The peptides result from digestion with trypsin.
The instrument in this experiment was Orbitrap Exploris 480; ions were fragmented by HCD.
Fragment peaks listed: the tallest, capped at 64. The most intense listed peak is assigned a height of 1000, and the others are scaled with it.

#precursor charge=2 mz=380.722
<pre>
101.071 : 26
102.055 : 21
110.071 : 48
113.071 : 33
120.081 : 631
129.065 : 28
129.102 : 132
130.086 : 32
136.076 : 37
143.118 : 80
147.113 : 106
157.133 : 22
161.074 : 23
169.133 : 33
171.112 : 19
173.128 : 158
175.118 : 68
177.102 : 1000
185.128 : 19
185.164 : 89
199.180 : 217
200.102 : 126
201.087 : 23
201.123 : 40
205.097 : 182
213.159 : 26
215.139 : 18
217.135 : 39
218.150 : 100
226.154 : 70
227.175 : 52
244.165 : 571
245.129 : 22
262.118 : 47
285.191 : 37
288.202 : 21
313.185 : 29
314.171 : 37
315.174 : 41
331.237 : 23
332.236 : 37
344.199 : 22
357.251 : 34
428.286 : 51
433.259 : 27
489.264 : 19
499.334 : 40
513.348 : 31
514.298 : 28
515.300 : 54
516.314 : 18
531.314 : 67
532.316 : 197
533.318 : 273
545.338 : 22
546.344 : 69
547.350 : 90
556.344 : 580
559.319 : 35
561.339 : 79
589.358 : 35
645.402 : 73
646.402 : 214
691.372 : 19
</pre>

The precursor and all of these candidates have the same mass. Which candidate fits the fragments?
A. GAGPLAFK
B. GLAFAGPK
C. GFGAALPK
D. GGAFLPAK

Answer C: GFGAALPK. Matched b and y ion counts: 2 for A, 3 for B, 7 for C and 4 for D.

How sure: secure
Ions assigned: internal-GA-28 101.071, imm F 120.081, internal-GA 129.065, y_1-18 129.102, y_1-17 130.086, y_1 147.113, internal-AL-28 157.133, a_2 177.102, internal-AL 185.128, internal-GAA 200.102, b_2 205.097, y_2-18 226.154, y_2 244.165, b_3 262.118, internal-GAAL 313.185, y_3 357.251, y_4 428.286, y_6 556.344